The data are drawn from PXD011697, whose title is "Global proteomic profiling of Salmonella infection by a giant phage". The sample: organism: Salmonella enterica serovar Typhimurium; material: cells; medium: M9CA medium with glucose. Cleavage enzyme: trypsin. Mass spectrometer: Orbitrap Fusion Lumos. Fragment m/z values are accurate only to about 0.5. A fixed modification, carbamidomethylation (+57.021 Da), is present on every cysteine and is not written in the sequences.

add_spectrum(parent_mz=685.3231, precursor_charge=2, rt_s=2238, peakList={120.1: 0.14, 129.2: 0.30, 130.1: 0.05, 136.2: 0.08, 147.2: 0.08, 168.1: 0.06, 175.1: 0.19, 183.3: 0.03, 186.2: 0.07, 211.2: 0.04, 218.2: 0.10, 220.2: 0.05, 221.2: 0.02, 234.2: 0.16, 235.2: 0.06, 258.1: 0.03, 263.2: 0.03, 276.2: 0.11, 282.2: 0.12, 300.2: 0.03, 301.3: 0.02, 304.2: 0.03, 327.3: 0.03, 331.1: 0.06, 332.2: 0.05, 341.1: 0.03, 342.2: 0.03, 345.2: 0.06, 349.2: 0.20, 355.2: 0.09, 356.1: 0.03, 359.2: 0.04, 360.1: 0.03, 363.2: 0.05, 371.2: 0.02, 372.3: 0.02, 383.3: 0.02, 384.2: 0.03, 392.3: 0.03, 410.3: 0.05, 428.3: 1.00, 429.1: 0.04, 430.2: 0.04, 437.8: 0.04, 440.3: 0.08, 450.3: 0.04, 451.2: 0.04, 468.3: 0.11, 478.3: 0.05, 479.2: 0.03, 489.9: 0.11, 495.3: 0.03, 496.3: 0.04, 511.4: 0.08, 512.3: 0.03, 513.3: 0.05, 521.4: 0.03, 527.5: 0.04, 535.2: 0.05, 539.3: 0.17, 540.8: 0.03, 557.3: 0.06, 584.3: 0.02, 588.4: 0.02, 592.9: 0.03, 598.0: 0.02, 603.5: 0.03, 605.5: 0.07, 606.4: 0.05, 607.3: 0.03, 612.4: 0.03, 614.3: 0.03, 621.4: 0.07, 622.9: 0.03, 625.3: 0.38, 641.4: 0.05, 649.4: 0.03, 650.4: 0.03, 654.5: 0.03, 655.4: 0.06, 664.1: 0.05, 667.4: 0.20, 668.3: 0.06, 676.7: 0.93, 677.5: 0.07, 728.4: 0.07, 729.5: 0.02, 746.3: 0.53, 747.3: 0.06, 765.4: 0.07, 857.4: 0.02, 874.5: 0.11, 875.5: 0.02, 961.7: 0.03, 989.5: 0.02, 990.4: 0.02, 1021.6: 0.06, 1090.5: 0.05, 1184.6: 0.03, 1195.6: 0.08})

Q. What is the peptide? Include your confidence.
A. QGYFKPNGDESK
Probability correct: 0.99

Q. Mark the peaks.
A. 147.2 y(1) | 234.2 y(2) | 363.2 y(3) | 535.2 y(5) | 746.3 y(7) | 874.5 y(8) | 1021.6 y(9) | 1184.6 y(10) | 186.2 b(2) | 349.2 b(3) | 496.3 b(4) | 129.2 y(1)-H2O | 345.2 y(3)-H2O | 728.4 y(7)-H2O | 857.4 y(8)-NH3 | 168.1 b(2)-H2O | 331.1 b(3)-H2O | 989.5 b(9)-H2O | 990.4 b(9)-NH3 | 468.3 a(4) | 676.7 parent-H2O++ | 120.1 imm. F | 136.2 imm. Y | 729.5 y(7)-H2O 13C | 747.3 y(7) 13C

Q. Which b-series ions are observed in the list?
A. b2, b3 and b4.

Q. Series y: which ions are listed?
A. y1, y2, y3, y5, y7, y8, y9 and y10.

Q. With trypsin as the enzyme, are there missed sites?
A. No.

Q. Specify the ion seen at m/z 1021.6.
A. The signal at m/z 1021.6 corresponds to y(9), namely the last 9 residues (FKPNGDESK), charge 1+.